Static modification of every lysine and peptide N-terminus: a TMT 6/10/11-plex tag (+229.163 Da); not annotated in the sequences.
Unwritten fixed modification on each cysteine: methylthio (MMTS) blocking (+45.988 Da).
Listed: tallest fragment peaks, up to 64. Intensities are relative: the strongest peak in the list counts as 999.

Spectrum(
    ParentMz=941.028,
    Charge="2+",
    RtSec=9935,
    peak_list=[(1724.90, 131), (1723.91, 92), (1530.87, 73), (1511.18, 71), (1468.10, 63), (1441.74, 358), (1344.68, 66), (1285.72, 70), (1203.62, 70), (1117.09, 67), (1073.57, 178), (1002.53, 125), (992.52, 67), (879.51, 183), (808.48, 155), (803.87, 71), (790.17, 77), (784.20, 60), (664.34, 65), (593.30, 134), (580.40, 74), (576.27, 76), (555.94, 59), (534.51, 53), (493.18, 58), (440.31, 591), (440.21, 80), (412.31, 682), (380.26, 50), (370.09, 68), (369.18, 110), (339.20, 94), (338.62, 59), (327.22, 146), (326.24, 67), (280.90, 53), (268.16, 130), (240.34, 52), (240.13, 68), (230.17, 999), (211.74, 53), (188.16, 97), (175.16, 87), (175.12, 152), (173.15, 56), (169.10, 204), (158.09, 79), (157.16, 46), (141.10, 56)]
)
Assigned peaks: {"175.12": "y1 +R", "593.30": "y5", "664.34": "y6 +A", "1002.53": "y10", "1073.57": "y11 +A", "1344.68": "y14 +AAE", "1441.74": "y15 +P", "327.22": "b1 +P", "440.31": "b2 +L", "808.48": "b6", "879.51": "b7 +A", "158.09": "y1-NH3", "576.27": "y5-NH3", "412.31": "a2", "141.10": "int(PA-CO)", "169.10": "int(PA)", "240.13": "int(PAA)", "268.16": "int(PAV)", "339.20": "int(APAV)", "369.18": "int(PAAE)", "440.21": "int(PAAEA)", "230.17": "tag ion"}
Suggested sequence: PLPAAEAPAVAAPAYSR
Chance of being right: 99%
Modified residues: only the fixed ones
Formula: C83[13C]4H138N21[15N]O24
Theoretical neutral mass: 1880.0359 Da
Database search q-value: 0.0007
Protein's organism: Oryctolagus cuniculus
Neutral mass: 1880.041 Da
Residues whose order the peaks leave open: A4-E6, P8-A11, P13-S16

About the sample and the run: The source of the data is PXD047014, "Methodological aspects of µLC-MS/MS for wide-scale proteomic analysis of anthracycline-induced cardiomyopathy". Biological source: Oryctolagus cuniculus. Proteins were cut into peptides with trypsin. Data were collected with HCD fragmentation on Q Exactive.